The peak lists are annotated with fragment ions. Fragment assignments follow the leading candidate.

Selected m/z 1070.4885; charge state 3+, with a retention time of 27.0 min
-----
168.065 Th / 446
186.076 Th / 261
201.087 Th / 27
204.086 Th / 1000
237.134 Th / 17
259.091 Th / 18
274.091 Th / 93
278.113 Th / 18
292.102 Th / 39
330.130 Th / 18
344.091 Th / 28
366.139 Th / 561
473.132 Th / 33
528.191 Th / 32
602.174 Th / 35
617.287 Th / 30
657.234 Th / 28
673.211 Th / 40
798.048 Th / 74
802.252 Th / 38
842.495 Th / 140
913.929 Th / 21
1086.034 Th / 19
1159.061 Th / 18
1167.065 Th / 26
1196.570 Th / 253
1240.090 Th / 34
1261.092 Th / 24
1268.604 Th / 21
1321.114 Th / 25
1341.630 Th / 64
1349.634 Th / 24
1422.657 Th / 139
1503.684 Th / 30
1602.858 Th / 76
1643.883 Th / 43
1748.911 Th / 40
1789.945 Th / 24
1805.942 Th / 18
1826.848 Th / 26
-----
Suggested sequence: no reliable match

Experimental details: Protein digestion was performed with trypsin. Fragmentation used: HCD.